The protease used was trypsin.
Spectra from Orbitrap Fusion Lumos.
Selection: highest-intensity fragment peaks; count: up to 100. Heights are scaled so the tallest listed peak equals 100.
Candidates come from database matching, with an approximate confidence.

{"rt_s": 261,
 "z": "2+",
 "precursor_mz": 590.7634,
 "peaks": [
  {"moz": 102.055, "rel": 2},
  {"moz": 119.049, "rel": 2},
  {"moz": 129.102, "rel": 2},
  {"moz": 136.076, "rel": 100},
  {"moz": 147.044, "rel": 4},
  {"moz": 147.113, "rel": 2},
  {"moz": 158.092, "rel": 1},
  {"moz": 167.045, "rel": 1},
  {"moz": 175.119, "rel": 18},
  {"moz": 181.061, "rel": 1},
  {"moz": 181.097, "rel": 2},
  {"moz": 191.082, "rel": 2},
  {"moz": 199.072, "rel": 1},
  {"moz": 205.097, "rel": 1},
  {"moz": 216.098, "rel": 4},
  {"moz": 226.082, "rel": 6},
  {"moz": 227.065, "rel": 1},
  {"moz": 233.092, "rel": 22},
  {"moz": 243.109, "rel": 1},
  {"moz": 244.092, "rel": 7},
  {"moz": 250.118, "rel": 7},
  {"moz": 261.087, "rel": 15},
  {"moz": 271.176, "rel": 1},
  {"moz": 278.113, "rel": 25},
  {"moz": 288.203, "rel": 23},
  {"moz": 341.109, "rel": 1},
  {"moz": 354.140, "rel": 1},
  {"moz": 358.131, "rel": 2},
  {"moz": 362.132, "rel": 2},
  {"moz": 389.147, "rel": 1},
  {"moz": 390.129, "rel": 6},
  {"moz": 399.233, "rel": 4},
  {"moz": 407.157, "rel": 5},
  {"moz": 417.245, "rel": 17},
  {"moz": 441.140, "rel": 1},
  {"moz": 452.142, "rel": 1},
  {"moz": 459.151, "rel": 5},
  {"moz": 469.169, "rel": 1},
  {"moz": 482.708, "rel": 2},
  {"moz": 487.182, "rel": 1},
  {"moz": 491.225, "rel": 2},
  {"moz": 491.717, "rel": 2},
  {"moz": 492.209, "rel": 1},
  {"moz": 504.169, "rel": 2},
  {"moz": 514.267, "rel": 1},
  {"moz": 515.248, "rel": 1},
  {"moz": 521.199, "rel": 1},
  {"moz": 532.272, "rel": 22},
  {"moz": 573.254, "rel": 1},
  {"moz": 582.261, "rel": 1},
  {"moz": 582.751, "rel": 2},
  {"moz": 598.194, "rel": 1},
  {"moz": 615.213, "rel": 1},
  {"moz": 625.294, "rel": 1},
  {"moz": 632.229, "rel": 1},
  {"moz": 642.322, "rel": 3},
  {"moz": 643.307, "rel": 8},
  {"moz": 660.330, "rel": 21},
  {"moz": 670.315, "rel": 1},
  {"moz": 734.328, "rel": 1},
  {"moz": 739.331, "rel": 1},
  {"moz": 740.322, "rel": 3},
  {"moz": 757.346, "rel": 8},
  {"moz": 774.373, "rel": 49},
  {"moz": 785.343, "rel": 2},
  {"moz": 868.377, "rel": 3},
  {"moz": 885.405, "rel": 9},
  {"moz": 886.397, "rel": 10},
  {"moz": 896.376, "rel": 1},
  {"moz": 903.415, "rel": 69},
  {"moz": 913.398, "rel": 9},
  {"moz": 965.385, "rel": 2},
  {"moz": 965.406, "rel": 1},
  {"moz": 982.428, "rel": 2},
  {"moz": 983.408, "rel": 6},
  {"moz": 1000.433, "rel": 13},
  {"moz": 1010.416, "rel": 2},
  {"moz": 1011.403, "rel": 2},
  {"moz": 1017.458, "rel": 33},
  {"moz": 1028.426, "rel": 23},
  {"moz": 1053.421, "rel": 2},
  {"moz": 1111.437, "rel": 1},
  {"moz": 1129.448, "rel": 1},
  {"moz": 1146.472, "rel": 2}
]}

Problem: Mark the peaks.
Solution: y1 +R 175.119; y2 +I 288.203; y3 +E 417.245; y4 +D 532.272; y5 +Q 660.330; y6 +N 774.373; y7 +E 903.415; y8 +N 1017.458; b2 +YN 278.113; b3 +E 407.157; b4 +N 521.199; y1-NH3 158.092; y2-NH3 271.176; y3-H2O 399.233; y4-NH3 515.248; y5-H2O 642.322; y5-NH3 643.307; y6-NH3 757.346; y7-H2O 885.405; y7-NH3 886.397; y8-NH3 1000.433; b2-NH3 261.087; b3-H2O 389.147; b3-NH3 390.129; b4-NH3 504.169; b5-NH3 632.229; a2 250.118; internal NE-CO 216.098; internal NE-H2O 226.082; internal NQ 243.109; internal NE 244.092; imm E 102.055; imm Y 136.076

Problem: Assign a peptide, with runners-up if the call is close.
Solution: YNENQDEIR 99%

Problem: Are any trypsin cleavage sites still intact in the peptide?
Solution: No, none.

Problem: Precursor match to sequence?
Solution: Theory gives m/z 590.7651; the error is then -2.9 ppm.

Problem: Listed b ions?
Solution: b2, b3 and b4.

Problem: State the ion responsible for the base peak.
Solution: m/z: 136.076 | Ion: imm Y | Description: the immonium ion of tyrosine